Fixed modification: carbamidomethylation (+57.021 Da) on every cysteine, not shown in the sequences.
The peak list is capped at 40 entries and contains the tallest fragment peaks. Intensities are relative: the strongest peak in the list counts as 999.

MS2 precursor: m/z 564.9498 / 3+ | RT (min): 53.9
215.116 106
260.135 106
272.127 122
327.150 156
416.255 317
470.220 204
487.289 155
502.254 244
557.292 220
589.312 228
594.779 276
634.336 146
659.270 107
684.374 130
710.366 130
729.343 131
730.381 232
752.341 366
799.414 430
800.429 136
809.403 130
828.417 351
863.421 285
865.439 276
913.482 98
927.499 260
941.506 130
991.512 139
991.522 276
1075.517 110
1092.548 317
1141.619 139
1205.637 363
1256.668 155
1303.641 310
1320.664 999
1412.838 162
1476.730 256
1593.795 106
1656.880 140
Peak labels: 416.26 = y(3) +LQR; 487.29 = y(4) +A; 634.34 = y(5) +M[Oxidation]; 991.51 = y(8) +KDN; 1092.55 = y(9) +T; 1205.64 = y(10) +L; 1320.66 = y(11) +D; 710.37 = y(12)++ +V; 1476.73 = y(13) +G; 927.50 = y(8)-CH4SO; 1075.52 = y(9)-NH3; 1256.67 = y(11)-CH4SO; 1303.64 = y(11)-NH3; 272.13 = internal GVD
Proposed sequence: ESGVDLTKDNM[Oxidation]ALQR (prob. 0.99)
Modifications: oxidation on M11; Formula: C68H117N21O27S; Cleavages seen: 9 of 14; Residues the ladder does not order: E1-S2, K8-N10, L13-R15

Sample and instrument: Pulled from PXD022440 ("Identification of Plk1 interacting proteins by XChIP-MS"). The sample was taken from Xenopus laevis. Formaldehyde cross-linked nuclei, sonication, immunoprecipitation with anti-Plk1 or pre-immune serum on protein A Sepharose, short SDS-PAGE, in-gel trypsin digestion; nanoRSLC C18 75 cm, 180 min gradient, TripleTOF 4600, DDA top 20 CID. Sample conditions: material: chromatin immunoprecipitate from sperm nuclei replicated in egg extract; extract: formaldehyde cross-linked chromatin immunoprecipitation, in-gel tryptic digest. Digestion was done with trypsin. Instrument | TripleTOF 4600.